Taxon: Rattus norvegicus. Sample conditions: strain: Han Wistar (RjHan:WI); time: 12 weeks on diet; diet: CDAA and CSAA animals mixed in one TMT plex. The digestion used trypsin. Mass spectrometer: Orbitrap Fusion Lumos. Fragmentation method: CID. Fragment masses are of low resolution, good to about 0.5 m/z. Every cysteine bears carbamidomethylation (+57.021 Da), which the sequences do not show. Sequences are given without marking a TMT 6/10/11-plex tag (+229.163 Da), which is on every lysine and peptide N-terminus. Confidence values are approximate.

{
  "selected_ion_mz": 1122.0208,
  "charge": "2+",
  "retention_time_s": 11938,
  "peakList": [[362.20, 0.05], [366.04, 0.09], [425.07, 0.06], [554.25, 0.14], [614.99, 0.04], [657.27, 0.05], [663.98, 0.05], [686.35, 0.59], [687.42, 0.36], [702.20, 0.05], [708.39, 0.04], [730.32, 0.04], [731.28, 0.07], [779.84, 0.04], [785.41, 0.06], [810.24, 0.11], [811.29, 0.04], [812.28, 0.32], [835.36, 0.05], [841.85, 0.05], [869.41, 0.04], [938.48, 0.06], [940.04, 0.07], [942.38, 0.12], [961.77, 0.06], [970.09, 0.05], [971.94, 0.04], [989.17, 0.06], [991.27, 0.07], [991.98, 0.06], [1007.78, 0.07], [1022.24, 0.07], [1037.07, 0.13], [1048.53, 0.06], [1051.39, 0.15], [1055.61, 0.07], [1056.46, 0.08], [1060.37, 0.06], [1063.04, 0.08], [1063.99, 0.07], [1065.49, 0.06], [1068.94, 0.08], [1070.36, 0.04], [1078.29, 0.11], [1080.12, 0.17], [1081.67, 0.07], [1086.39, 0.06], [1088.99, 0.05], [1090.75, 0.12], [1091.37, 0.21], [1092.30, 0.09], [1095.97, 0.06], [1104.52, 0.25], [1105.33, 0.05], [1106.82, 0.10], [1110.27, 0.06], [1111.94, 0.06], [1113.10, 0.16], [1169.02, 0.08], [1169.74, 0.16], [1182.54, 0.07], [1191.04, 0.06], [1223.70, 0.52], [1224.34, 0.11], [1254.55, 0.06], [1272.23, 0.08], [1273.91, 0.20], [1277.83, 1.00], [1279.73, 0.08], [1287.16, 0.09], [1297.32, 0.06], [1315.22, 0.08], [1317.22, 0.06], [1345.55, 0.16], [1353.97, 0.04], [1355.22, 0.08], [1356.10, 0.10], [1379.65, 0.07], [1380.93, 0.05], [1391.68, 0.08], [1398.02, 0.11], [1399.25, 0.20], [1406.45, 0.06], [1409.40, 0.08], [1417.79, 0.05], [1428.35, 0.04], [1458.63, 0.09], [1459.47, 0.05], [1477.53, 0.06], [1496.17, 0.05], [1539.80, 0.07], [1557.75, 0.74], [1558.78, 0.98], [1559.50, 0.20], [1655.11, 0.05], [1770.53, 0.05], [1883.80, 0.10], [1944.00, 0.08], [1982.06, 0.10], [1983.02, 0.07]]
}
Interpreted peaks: 1557.75 [b13+], 686.35 [y6+], 1113.10 [p-H2O++], 554.25 [a4+], 1982.06 [b17+], 1458.63 [b12+], 1983.02 [b17+ 13C], 1081.67 [b9-H2O+], 1539.80 [b13-H2O+], 785.41 [y7+], 1459.47 [b12+ 13C], 869.41 [b7+]
Peptide matches: {"APLATGEDDDDEVPDLVEN": 0.65, "other": 0.35}